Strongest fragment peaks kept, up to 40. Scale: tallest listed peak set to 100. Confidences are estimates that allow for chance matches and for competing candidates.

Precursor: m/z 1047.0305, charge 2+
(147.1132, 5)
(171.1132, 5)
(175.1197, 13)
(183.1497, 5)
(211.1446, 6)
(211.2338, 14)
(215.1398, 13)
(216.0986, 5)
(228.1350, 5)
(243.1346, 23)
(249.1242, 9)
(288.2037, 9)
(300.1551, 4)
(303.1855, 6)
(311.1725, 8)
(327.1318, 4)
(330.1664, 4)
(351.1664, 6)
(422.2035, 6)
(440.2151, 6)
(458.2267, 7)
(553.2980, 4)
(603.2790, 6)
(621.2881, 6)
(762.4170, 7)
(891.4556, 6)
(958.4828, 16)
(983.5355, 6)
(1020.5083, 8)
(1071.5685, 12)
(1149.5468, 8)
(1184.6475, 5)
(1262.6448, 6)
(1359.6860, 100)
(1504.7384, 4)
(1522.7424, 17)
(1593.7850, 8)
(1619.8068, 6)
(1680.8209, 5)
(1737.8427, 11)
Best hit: IEIGSAYPLEEELTMEIR, firm
Modifications: none
Chemical formula: C92H149N21O32S
Precursor error: +3.2 ppm
Intensity explained: 66%
Cleavages seen: 13 of 17
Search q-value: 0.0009
Observed mass: 2092.046 Da
Stretches of unproven order: I1-E2, L13-E16
Marked peaks:
(147.1132, 5) unknown
(171.1132, 5) internal IG
(175.1197, 13) y1
(183.1497, 5) internal PL-CO
(211.1446, 6) internal PL
(211.2338, 14) unknown
(215.1398, 13) a2
(216.0986, 5) internal GSA
(228.1350, 5) unknown
(243.1346, 23) b2
(249.1242, 9) unknown
(288.2037, 9) y2
(300.1551, 4) internal EIG
(303.1855, 6) unknown
(311.1725, 8) unknown
(327.1318, 4) unknown
(330.1664, 4) unknown
(351.1664, 6) unknown
(422.2035, 6) unknown
(440.2151, 6) unknown
(458.2267, 7) unknown
(553.2980, 4) b6-H2O
(603.2790, 6) unknown
(621.2881, 6) unknown
(762.4170, 7) y6
(891.4556, 6) y7
(958.4828, 16) unknown
(983.5355, 6) unknown
(1020.5083, 8) y8
(1071.5685, 12) unknown
(1149.5468, 8) y9
(1184.6475, 5) unknown
(1262.6448, 6) y10
(1359.6860, 100) y11
(1504.7384, 4) y12-H2O
(1522.7424, 17) y12
(1593.7850, 8) y13
(1619.8068, 6) unknown
(1680.8209, 5) y14
(1737.8427, 11) y15

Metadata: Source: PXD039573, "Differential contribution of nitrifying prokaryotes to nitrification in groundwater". The study asks how complete ammonia oxidizers (comammox Nitrospira), ammonia-oxidizing bacteria and archaea contribute to nitrification in oligotrophic carbonate-rock groundwater with different ammonium and oxygen levels. Metaproteomics of filtered groundwater biomass from four wells (oxic and oxygen-deficient aquifers) was used to confirm in situ expression of nitrification proteins, alongside qPCR, amplicon, metagenomic and 15N-incubation data. Experimental condition: material: groundwater filter biomass (0.2 µm); setting: karstic carbonate rock aquifer groundwater; extract: phenol-chloroform protein extract, in-gel tryptic digest. Cleaved with trypsin. Fragmentation: HCD; instrument: Q Exactive HF.